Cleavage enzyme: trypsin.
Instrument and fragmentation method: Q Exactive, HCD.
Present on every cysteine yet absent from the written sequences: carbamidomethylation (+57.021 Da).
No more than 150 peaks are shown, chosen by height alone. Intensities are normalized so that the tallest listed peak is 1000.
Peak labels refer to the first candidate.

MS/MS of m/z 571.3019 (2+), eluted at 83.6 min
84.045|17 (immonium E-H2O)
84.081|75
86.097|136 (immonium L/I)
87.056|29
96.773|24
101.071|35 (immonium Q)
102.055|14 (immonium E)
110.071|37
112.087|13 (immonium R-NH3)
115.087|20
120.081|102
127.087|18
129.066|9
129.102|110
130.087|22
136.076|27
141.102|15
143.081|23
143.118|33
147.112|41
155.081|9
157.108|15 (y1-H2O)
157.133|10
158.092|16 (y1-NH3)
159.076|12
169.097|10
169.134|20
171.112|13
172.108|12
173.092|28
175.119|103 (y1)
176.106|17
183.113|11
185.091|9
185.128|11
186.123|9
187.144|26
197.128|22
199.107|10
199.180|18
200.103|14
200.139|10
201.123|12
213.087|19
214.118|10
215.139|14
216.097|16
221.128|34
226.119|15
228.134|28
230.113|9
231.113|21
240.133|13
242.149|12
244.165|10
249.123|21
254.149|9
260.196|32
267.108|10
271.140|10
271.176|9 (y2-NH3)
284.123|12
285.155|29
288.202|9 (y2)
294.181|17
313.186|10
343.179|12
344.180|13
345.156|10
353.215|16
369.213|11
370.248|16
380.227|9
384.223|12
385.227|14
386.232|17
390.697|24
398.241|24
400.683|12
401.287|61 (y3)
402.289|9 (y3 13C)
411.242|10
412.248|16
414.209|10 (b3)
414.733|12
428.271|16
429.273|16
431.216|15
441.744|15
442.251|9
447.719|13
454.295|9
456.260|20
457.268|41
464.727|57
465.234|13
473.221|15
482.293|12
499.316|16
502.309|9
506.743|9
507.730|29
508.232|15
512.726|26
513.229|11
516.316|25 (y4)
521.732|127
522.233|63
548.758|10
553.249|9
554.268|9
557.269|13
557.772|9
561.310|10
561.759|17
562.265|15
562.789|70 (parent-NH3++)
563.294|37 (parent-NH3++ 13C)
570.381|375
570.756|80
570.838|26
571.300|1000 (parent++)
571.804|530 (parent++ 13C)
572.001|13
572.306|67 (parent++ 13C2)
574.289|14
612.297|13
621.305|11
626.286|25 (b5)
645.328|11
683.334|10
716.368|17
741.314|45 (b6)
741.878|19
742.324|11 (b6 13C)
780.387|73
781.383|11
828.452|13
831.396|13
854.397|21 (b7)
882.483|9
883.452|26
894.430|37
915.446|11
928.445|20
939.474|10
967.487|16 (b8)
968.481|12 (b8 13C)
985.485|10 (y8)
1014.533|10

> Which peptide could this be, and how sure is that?
REQPDDLLR [confident, 99%]

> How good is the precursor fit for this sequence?
Calculation gives m/z 571.3016, hence an error of +0.4 ppm.

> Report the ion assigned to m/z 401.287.
m/z: 401.287 | Ion: y3 | Description: the last 3 residues (LLR), charge 1+